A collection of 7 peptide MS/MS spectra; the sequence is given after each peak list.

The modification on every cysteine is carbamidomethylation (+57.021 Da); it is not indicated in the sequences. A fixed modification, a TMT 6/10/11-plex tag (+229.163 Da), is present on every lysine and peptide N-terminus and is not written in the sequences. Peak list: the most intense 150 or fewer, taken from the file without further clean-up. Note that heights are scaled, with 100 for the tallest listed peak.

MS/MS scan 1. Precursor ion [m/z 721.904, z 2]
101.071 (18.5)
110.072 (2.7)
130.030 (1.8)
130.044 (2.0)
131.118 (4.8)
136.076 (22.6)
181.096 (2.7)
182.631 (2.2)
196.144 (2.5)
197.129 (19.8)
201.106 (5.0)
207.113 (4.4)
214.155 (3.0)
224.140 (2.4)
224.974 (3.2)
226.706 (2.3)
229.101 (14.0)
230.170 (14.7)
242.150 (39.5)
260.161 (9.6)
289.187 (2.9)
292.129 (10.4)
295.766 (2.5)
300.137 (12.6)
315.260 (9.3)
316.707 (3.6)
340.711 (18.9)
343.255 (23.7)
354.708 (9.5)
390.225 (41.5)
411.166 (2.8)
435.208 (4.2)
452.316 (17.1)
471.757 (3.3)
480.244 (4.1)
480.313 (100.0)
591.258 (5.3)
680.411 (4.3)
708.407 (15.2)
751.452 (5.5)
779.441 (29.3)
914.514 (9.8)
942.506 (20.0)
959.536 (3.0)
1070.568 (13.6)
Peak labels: 101.071 imm. Q, 110.072 imm. H, 136.076 imm. Y, 201.106 int(PM-CO), 229.101 int(PM), 230.170 whole tag, 242.150 y(2)-H2O, 260.161 y(2), 292.129 int(YQ), 300.137 int(PMA), 315.260 a(1), 343.255 b(1), 390.225 b(5)^2, 452.316 a(2), 471.757 b(6)^2, 480.313 b(2), 591.258 int(PMAYQ), 680.411 a(4), 708.407 b(4), 751.452 a(5), 779.441 b(5), 914.514 a(6), 942.506 b(6), 1070.568 b(7)
Proposed sequence: IHPMAYQLQL, near certain, 99%
Bonds covered: 7 of 9 | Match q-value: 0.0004 | Organism: Homo sapiens | Termini: one end was not made by the enzyme | Order not fixed by the main ion series: P3-M4, Q9-L10

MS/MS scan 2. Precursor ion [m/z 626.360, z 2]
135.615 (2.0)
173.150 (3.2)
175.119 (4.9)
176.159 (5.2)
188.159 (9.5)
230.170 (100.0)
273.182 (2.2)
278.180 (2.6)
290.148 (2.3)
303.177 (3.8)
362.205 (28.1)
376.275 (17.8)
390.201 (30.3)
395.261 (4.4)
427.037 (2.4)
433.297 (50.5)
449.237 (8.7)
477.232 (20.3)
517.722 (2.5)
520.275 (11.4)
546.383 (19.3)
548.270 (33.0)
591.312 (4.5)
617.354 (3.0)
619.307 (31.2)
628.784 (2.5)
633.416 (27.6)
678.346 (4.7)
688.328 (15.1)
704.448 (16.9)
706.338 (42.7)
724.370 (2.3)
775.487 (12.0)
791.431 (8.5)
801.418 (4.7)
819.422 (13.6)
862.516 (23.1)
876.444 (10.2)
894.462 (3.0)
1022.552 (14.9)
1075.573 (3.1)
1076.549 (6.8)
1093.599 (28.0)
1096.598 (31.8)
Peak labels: 230.170 whole tag, 362.205 a(1), 376.275 y(1), 390.201 b(1), 433.297 y(2), 449.237 a(2), 477.232 b(2), 520.275 a(3), 546.383 y(3), 548.270 b(3), 591.312 a(4), 617.354 p-H2O^2, 619.307 b(4), 633.416 y(4), 678.346 a(5), 688.328 b(5)-H2O, 704.448 y(5), 706.338 b(5), 775.487 y(6), 791.431 a(6), 801.418 b(6)-H2O, 819.422 b(6), 862.516 y(7), 876.444 b(7)
Proposed sequence: CSAASIGK, near certain, 99%
Bonds covered: 7 of 7 | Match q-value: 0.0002 | Organism: Homo sapiens | Termini: one end was not made by the enzyme | Order not fixed by the main ion series: none

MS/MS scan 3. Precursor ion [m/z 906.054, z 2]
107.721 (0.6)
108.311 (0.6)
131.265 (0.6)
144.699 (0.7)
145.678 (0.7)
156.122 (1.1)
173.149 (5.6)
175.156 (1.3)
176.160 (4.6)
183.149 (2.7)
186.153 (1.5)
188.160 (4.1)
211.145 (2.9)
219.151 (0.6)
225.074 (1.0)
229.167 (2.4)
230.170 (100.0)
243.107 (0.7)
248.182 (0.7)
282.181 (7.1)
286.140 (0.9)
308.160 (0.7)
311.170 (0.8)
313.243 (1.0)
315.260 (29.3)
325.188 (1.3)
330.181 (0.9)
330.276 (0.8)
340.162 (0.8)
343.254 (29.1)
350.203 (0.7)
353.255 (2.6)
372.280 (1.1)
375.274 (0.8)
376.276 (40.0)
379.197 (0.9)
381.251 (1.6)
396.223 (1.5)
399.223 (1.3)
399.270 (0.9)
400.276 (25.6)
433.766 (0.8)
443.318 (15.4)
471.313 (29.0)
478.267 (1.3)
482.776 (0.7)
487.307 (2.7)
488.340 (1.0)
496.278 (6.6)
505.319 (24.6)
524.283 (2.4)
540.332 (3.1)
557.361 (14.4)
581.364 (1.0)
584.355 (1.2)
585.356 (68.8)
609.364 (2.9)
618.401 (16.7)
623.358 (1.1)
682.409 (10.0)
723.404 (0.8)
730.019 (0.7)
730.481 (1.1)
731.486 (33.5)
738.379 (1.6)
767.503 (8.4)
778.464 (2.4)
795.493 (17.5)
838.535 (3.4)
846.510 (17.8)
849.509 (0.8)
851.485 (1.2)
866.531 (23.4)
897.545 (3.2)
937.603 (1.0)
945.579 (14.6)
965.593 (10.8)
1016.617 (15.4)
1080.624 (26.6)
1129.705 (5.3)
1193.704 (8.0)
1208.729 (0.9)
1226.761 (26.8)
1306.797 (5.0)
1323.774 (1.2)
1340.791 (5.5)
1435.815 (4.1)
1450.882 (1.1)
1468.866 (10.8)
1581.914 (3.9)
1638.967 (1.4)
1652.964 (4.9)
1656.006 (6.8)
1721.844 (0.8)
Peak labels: 183.149 int(PL-CO), 211.145 int(PL), 230.170 whole tag, 243.107 int(GAN), 282.181 int(PLA), 286.140 int(AVD), 315.260 a(1), 325.188 int(NPL), 340.162 int(GANP), 343.254 b(1), 372.280 a(2), 376.276 y(1), 381.251 int(PLAV), 396.223 int(ANPL), 399.223 int(LAVD), 400.276 b(2), 443.318 a(3), 471.313 b(3), 487.307 y(2)-H2O, 496.278 int(PLAVD), 505.319 y(2), 557.361 a(4), 585.356 b(4), 609.364 int(PLAVDL), 618.401 y(3), 682.409 b(5), 731.486 y(4), 767.503 a(6), 778.464 b(6)-NH3, 795.493 b(6), 838.535 a(7), 846.510 y(5), 849.509 b(7)-NH3, 866.531 b(7), 897.545 p-NH3^2, 937.603 a(8), 945.579 y(6), 965.593 b(8), 1016.617 y(7), 1080.624 b(9), 1129.705 y(8), 1193.704 b(10), 1226.761 y(9), 1306.797 b(11), 1323.774 y(10)-NH3, 1340.791 y(10), 1468.866 y(12)
Proposed sequence: IGANPLAVDLLEK, near certain, 99%
Bonds covered: 12 of 12 | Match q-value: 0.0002 | Organism: Homo sapiens | Termini: one end was not made by the enzyme | Order not fixed by the main ion series: none

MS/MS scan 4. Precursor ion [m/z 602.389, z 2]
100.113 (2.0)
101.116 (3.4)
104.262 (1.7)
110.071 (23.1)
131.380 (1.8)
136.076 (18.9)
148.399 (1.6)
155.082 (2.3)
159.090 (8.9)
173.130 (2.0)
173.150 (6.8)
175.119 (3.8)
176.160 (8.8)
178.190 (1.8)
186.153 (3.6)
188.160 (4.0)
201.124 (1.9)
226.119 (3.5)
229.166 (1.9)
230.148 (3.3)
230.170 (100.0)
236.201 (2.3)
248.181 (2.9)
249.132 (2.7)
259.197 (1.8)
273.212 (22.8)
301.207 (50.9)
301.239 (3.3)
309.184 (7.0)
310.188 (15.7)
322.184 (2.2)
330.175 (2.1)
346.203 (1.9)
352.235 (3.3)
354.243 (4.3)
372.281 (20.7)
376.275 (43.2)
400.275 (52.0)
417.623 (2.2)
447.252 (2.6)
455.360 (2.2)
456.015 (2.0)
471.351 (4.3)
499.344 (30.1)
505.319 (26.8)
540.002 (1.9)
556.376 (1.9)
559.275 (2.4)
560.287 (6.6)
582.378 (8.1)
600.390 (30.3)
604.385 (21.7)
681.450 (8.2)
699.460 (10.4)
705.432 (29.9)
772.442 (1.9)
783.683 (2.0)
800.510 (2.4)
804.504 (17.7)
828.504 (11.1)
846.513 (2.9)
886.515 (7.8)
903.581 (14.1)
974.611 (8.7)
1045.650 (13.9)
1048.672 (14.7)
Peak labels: 173.130 int(VT-CO), 201.124 int(VT), 230.170 whole tag, 273.212 a(1), 301.207 b(1), 372.281 a(2), 376.275 y(1), 400.275 b(2), 471.351 a(3), 499.344 b(3), 505.319 y(2), 582.378 b(4)-H2O, 600.390 b(4), 604.385 y(3), 681.450 b(5)-H2O, 699.460 b(5), 705.432 y(4), 800.510 a(6), 804.504 y(5), 828.504 b(6), 903.581 y(6)
Proposed sequence: AVVTVEK, near certain, 99%
Bonds covered: 6 of 6 | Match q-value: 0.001 | Organism: Homo sapiens | Termini: one end was not made by the enzyme | Order not fixed by the main ion series: none

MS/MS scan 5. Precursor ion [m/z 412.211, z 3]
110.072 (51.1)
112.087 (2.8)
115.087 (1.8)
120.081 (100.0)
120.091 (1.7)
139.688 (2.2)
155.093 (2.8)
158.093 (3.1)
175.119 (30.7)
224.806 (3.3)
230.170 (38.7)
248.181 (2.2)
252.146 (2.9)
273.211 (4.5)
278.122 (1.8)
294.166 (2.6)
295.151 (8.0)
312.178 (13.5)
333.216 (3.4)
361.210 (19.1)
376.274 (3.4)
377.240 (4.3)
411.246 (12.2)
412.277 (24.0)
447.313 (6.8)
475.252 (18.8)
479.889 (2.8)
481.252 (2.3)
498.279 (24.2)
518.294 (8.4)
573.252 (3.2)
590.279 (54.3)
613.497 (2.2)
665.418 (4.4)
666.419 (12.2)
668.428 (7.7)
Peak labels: 110.072 imm. H, 112.087 imm. R-NH3, 120.081 imm. F, 158.093 y(1)-NH3, 175.119 y(1), 230.170 whole tag, 294.166 y(2)-H2O, 295.151 y(2)-NH3, 312.178 y(2), 333.216 a(1), 361.210 b(1), 475.252 b(2), 481.252 y(4)-NH3, 498.279 y(4), 573.252 b(3)-NH3, 590.279 b(3)
Proposed sequence: MNDFSVHR, near certain, 99%
Bonds covered: 6 of 7 | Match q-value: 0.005 | Organism: Homo sapiens | Termini: one end was not made by the enzyme | Order not fixed by the main ion series: S5-V6

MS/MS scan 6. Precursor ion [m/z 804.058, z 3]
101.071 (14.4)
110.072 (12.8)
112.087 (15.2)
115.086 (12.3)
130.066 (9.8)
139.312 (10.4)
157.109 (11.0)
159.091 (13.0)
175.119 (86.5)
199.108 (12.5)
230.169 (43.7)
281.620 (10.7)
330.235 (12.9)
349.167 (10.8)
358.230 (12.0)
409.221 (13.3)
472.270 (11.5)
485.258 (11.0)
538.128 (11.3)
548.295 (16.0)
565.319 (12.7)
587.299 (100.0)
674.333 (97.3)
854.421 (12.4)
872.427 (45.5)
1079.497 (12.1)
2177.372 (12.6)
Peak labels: 101.071 imm. Q, 112.087 imm. R-NH3, 157.109 y(1)-H2O, 159.091 imm. W, 175.119 y(1), 199.108 int(PT), 230.169 whole tag, 330.235 a(1), 358.230 b(1), 472.270 b(2), 548.295 y(4)-NH3, 565.319 y(4), 587.299 b(3), 674.333 b(4), 854.421 b(6)-H2O, 872.427 b(6), 1079.497 y(8)-NH3
Proposed sequence: QNDSPTLQSNEWTDSFRR, very likely, 90%
Bonds covered: 7 of 17 | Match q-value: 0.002 | Organism: Homo sapiens | Termini: one end was not made by the enzyme | Order not fixed by the main ion series: P5-T6, L7-D14, S15-R17

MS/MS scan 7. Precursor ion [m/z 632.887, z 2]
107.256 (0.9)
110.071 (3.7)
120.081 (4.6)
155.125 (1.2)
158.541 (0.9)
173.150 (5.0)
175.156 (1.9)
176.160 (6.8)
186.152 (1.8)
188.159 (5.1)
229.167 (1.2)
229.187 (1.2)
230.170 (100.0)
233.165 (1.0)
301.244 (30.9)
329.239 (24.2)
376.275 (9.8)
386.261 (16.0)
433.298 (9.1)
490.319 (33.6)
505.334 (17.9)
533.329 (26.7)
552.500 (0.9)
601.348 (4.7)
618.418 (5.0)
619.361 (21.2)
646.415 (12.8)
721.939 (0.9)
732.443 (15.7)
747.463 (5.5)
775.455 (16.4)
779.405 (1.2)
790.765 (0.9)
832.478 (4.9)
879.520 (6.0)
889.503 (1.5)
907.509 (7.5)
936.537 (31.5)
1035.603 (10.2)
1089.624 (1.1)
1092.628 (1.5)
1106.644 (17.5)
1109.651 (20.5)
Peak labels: 120.081 imm. F, 230.170 whole tag, 301.244 a(1), 329.239 b(1), 376.275 y(1), 386.261 b(2), 433.298 y(2), 490.319 y(3), 505.334 a(3), 533.329 b(3), 601.348 y(4)-H2O, 618.418 a(4), 619.361 y(4), 646.415 b(4), 732.443 y(5), 747.463 a(5), 775.455 b(5), 832.478 b(6), 879.520 y(6), 889.503 b(7), 936.537 y(7)
Proposed sequence: VGFLEGGK, near certain, 99%
Bonds covered: 7 of 7 | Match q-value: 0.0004 | Termini: one end was not made by the enzyme | Order not fixed by the main ion series: none

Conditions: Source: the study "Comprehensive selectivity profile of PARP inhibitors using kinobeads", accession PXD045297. Species of origin: Homo sapiens. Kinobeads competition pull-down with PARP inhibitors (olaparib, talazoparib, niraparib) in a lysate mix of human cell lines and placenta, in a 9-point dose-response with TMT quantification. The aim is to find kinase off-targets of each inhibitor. Proteins were digested with trypsin.